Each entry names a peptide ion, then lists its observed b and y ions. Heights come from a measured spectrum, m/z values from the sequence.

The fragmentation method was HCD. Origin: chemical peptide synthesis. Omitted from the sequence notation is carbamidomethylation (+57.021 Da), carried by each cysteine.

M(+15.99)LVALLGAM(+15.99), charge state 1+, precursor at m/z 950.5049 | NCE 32
• 166.053 39 y1
• 237.090 25 y2
• 261.127 60 b2
• 294.112 30 y3
• 360.195 96 b3
• 407.196 44 y4
• 431.232 100 b4
• 520.280 24 y5
• 544.316 56 b5
• 591.317 10 y6
• 657.400 12 b6
• 714.422 8 b7
• 785.459 4 b8

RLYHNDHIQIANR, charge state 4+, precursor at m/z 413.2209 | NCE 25
• 175.119 6 y1
• 180.603 1 y3²⁺
• 237.145 2 y4²⁺
• 270.192 5 b2
• 285.661 11 b4²⁺
• 289.162 12 y2
• 301.174 3 y5²⁺
• 312.819 9 b7³⁺
• 342.682 4 b5²⁺
• 350.514 4 b8³⁺
• 357.716 7 y6²⁺
• 360.199 53 y3
• 360.856 1 y9³⁺
• 393.200 46 b9³⁺
• 400.196 15 b6²⁺
• 406.543 7 y10³⁺
• 426.246 6 y7²⁺
• 430.895 2 b10³⁺
• 433.256 20 b3
• 460.897 1 y11³⁺
• 468.725 100 b7²⁺
• 473.283 66 y4
• 483.759 5 y8²⁺
• 492.588 1 b12³⁺
• 498.592 1 y12³⁺
• 525.267 20 b8²⁺
• 540.781 19 y9²⁺
• 570.315 3 b4
• 589.297 22 b9²⁺
• 601.342 27 y5
• 609.310 3 y10²⁺
• 645.839 2 b10²⁺
• 681.357 1 b11²⁺
• 684.358 1 b5
• 690.842 1 y11²⁺
• 714.426 3 y6
• 747.384 1 y12²⁺
• 799.385 13 b6
• 851.485 1 y7
• 936.443 2 b7
• 1049.528 1 b8
• 1080.554 1 y9

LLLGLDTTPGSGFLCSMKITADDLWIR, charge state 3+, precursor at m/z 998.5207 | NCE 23
• 175.119 2 y1
• 227.175 25 b2
• 340.259 7 b3
• 397.281 17 b4
• 510.365 11 b5
• 587.366 3 y4
• 625.392 8 b6
• 702.393 3 y5
• 724.882 1 y12²⁺
• 726.440 5 b7
• 804.897 3 y13²⁺
• 817.420 2 y6
• 827.487 10 b8
• 888.457 2 y7
• 963.484 4 y16²⁺
• 989.505 9 y8
• 1035.511 7 y18²⁺
• 1084.037 100 y19²⁺
• 1102.589 3 y9
• 1134.561 22 y20²⁺
• 1185.085 23 y21²⁺
• 1242.599 38 y22²⁺
• 1299.141 10 y23²⁺
• 1327.651 24 y24²⁺
• 1384.193 7 y25²⁺

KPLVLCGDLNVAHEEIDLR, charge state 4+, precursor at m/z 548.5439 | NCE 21
• 175.119 11 y1
• 226.155 3 b2
• 276.199 7 b5²⁺
• 288.203 20 y2
• 356.215 20 b6²⁺
• 384.725 2 b7²⁺
• 399.207 6 y10³⁺
• 403.230 2 y3
• 436.902 7 y11³⁺
• 438.307 37 b4
• 442.239 22 b8²⁺
• 491.751 21 y8²⁺
• 494.251 3 y13³⁺
• 498.781 11 b9²⁺
• 541.285 25 y9²⁺
• 547.595 32 y14³⁺
• 551.392 49 b5
• 555.802 5 b10²⁺
• 585.289 16 y15³⁺
• 598.307 74 y10²⁺
• 654.849 45 y11²⁺
• 673.019 3 b18³⁺
• 688.358 4 y18³⁺
• 711.422 8 b6
• 712.362 22 y12²⁺
• 740.873 100 y13²⁺
• 768.444 2 b7
• 774.399 4 y6
• 820.888 27 y14²⁺
• 838.427 2 b15²⁺
• 883.471 18 b8

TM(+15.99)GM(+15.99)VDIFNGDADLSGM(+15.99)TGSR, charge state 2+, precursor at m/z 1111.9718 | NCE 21
• 175.119 22 y1
• 249.090 22 b2
• 262.151 7 y2
• 306.112 8 b3
• 319.172 27 y3
• 420.220 29 y4
• 453.147 46 b4
• 552.216 60 b5
• 567.255 9 y5
• 624.277 59 y6
• 667.243 64 b6
• 711.309 80 y7
• 780.327 91 b7
• 824.393 52 y8
• 927.395 61 b8
• 939.420 43 y9
• 987.930 39 y19²⁺
• 1010.457 44 y10
• 1041.438 27 b9
• 1125.484 22 y11
• 1182.505 77 y12
• 1213.486 17 b11
• 1284.524 10 b12
• 1296.548 69 y13
• 1399.550 12 b13
• 1443.617 100 y14
• 1512.635 13 b14
• 1556.701 25 y15
• 1599.667 8 b15
• 1671.728 30 y16
• 1770.796 11 y17

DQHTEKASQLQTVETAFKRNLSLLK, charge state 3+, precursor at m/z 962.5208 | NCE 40
• 147.113 89 y1
• 244.093 25 b2
• 260.197 51 y2
• 306.125 10 b5²⁺
• 373.281 13 y3
• 381.152 100 b3
• 449.207 7 b8²⁺
• 460.313 9 y4
• 482.199 43 b4
• 611.242 37 b5
• 684.331 8 b12²⁺
• 739.337 16 b6
• 810.374 12 b7
• 843.541 15 y7
• 971.636 12 y8
• 1025.465 14 b9
• 1118.704 22 y9
• 1189.742 12 y10
• 1290.789 25 y11
• 1419.832 24 y12

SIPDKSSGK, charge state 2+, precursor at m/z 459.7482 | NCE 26
• 147.113 5 y1
• 201.123 14 b2
• 359.690 100 y7²⁺
• 378.198 1 y4
• 416.232 2 y8²⁺
• 506.293 4 y5
• 621.320 3 y6
• 718.373 73 y7
• 772.384 1 b8

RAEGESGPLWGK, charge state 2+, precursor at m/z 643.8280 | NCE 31
• 147.113 40 y1
• 204.134 62 y2
• 344.156 5 b7²⁺
• 357.188 6 b3
• 390.214 47 y3
• 392.683 10 b8²⁺
• 414.210 2 b4
• 449.225 2 b9²⁺
• 542.265 10 b10²⁺
• 570.775 6 b11²⁺
• 600.350 7 y5
• 630.284 6 b6
• 657.372 4 y6
• 687.306 38 b7
• 744.404 5 y7
• 784.358 4 b8
• 897.442 100 b9
• 930.468 2 y9
• 1083.522 39 b10
• 1140.543 21 b11

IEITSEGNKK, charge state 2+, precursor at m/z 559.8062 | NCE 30
• 147.113 35 y1
• 243.134 100 b2
• 275.208 7 y2
• 356.218 12 b3
• 438.743 36 y8²⁺
• 503.264 32 y9²⁺
• 662.347 26 y6
• 763.394 68 y7
• 876.479 80 y8

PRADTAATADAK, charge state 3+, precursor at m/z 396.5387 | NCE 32
• 147.113 100 y1
• 167.092 12 y3²⁺
• 218.150 82 y2
• 220.616 40 b4²⁺
• 254.161 19 b2
• 271.140 16 b5²⁺
• 333.177 28 y3
• 404.214 40 y4
• 432.209 58 y9²⁺
• 440.225 67 b4
• 505.262 58 y5
• 541.273 99 b5
• 576.299 45 y6
• 612.310 73 b6
• 683.347 22 b7

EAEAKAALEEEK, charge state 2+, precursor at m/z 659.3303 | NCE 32
• 147.113 42 y1
• 201.087 49 b2
• 276.155 35 y2
• 330.130 35 b3
• 395.203 1 y7²⁺
• 401.167 12 b4
• 405.198 25 y3
• 459.251 12 y8²⁺
• 494.769 19 y9²⁺
• 529.262 7 b5
• 534.241 25 y4
• 559.290 21 y10²⁺
• 594.809 30 y11²⁺
• 600.299 18 b6
• 647.325 25 y5
• 671.336 14 b7
• 718.362 50 y6
• 784.420 7 b8
• 789.399 100 y7
• 913.463 13 b9
• 917.494 47 y8
• 988.531 39 y9
• 1042.505 11 b10
• 1117.573 14 y10
• 1171.548 9 b11